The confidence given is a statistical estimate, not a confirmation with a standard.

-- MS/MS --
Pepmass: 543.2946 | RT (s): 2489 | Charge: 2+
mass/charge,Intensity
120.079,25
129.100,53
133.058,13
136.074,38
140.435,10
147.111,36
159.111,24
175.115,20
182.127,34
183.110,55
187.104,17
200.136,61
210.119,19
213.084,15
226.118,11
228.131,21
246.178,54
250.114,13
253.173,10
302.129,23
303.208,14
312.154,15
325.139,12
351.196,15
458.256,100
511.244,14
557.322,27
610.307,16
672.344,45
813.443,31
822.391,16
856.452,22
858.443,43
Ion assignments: 458.256 [y(4)]; 200.136 [a(2)]; 246.178 [y(2)]; 129.100 [y(1)-18]; 672.344 [y(6)]; 858.443 [y(8)]; 147.111 [y(1)]; 557.322 [y(5)]; 159.111 [int VS-28]; 302.129 [int SVD]; 228.131 [b(2)]; 210.119 [b(2)-18]; 187.104 [int VS]; 822.391 [b(8)-18]; 610.307 [b(6)-18]; 213.084 [int PD]; 312.154 [int DVP]; 511.244 [b(5)-18]
Assignment: QVSVDVPDVK
Match confidence: near certain
PTMs: none; Molecular formula: C47H80N12O17; Calculated mass: 1084.5764 Da; Mass error: -1.6 ppm; Share of listed intensity explained: 65%; Cleavages seen: 6 of 9; Precursor neutral mass: 1084.575 Da; Residues the ladder does not order: Q1-V2, S3-V4, P7-D8

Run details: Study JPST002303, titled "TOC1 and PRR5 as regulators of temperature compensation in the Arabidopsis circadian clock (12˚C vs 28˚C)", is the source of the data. This one is from Arabidopsis thaliana. The study asks how the Arabidopsis circadian clock keeps a period near 24 h across ambient temperatures, focusing on the clock proteins TOC1 and PRR5 and their temperature-dependent degradation by the E3 ligase LKP2. These proteomics runs compare plants at 12 °C and 28 °C. The peptides come from proteins digested with trypsin. Instrument = Orbitrap Exploris 480; fragmentation = HCD.